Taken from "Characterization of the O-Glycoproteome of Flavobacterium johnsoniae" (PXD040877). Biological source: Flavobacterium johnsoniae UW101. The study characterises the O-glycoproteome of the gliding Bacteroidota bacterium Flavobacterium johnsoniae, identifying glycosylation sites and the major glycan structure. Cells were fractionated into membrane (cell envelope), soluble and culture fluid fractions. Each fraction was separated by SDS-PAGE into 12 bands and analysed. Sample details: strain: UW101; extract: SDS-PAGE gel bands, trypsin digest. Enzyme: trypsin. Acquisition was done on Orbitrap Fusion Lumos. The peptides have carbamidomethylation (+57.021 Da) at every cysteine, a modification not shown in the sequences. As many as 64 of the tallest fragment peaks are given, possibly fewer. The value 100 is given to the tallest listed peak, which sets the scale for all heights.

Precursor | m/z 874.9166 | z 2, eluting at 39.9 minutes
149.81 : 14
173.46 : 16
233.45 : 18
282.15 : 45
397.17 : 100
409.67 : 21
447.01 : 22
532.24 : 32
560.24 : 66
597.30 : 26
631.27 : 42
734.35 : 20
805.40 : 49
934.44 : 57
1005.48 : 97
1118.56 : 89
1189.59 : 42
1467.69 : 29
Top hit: AD(-h2o)IDYALAEAHTTYGR - good
Molecular formula: C77H113N21O26
Monoisotopic mass: 1747.8166 Da
Intensity explained: 89%
Bond coverage: 9 of 15
Organism: Flavobacterium johnsoniae
Measured neutral mass: 1747.819 Da
Order not fixed by the main ion series: A1-I3, T12-R16
Annotation: 282.15 b3; 397.17 b4; 532.24 a5; 560.24 b5; 597.30 y5; 631.27 b6; 734.35 y6; 805.40 y7; 934.44 y8; 1005.48 y9; 1118.56 y10; 1189.59 y11; 1467.69 y13